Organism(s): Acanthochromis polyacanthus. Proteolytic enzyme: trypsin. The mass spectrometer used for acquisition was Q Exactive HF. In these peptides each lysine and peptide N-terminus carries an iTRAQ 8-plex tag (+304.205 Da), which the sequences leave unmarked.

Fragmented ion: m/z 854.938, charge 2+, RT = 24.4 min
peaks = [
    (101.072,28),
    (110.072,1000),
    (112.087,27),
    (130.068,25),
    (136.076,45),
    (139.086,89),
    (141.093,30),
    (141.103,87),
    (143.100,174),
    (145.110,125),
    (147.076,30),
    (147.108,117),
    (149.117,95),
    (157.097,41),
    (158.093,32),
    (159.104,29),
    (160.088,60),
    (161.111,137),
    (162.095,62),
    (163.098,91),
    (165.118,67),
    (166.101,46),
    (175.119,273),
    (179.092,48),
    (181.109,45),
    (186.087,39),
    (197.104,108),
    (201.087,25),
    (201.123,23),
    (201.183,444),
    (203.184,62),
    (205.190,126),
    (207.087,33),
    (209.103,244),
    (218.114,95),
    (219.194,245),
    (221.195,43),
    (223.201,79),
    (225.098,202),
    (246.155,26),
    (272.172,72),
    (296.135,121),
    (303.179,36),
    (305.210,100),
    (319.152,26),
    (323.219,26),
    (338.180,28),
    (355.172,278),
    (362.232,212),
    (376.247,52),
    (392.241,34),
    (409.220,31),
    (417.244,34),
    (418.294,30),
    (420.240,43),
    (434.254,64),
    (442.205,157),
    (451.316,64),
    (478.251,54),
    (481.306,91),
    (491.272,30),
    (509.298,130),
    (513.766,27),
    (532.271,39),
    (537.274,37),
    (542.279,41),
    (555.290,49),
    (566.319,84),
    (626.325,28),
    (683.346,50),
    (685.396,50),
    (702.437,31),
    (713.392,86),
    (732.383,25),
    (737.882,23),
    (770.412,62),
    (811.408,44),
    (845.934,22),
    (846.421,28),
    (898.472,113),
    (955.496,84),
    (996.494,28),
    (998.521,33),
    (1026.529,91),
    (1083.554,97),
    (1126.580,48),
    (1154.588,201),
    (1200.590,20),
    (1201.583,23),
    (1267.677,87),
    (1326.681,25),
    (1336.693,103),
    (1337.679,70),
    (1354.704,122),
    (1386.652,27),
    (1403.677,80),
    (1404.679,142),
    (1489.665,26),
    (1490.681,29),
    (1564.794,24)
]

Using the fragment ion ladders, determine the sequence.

The precursor at m/z 854.938, charge 2+, has a neutral mass of 1707.861 Da.

In the y series, reading runs from the C-terminus and begins at water plus a proton (19.018):
y1 147.076: +128.058 = Q
y2 218.114: +71.038 = A
y3 355.172: +137.058 = H
y4 442.205: +87.033 = S
y5 555.290: +113.085 = L/I
y6 626.325: +71.035 = A
y7 683.346: +57.021 = G
y ion 811.408: +128.062 = a mass that would fit Q, or A + G
y ion 996.494: +185.086 = a mass that would fit A + N, or G + Q
Beyond the last y ion, up to the whole peptide (MH+): 712.37 = unidentified residues

b ladder as read from the N-terminus, with a proton (1.007) as the base:
b1 362.232: +361.225 = G with the terminal +304.21
b2 509.298: +147.066 = F
b3 566.319: +57.021 = G
b4 713.392: +147.073 = F
b5 770.412: +57.020 = G
b6 898.472: +128.060 = Q
b7 955.496: +57.024 = G
b8 1026.529: +71.033 = A
b9 1083.554: +57.025 = G
b10 1154.588: +71.034 = A
b11 1267.677: +113.089 = L/I
b12 1354.704: +87.027 = S
Difference between MH+ less water and the last b ion: 336.15 = unidentified residues

The spectrum matches GFGFGQGAGALSHAQ, whose calculated mass is 1707.864 Da. Telling L from I takes more than these masses.

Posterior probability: 0.99
Ions assigned:
- y1, 147.076
- y2, 218.114
- y3, 355.172
- y4, 442.205
- y5, 555.290
- y6, 626.325
- y7, 683.346
- y9, 811.408
- y11, 996.494
- b1, 362.232
- b2, 509.298
- b3, 566.319
- b4, 713.392
- b5, 770.412
- b6, 898.472
- b7, 955.496
- b8, 1026.529
- b9, 1083.554
- b10, 1154.588
- b11, 1267.677
- b12, 1354.704
- y2-NH3, 201.087
- y5-H2O, 537.274
- b12-H2O, 1336.693
- b12-NH3, 1337.679
- a2, 481.306
- a4, 685.396
- parent-H2O 2+, 845.934
- parent-NH3 2+, 846.421
- int. GQ-CO, 158.093
- int. HA-CO, 181.109
- int. GQ, 186.087
- int. SH-CO, 197.104
- int. LS, 201.123
- int. SH-H2O, 207.087
- int. HA, 209.103
- int. SH, 225.098
- int. SHA, 296.135
- int. LSH, 338.180
- int. ALSH, 409.220
- Imm-Q, 101.072
- Imm-H, 110.072
- tag ion, 305.210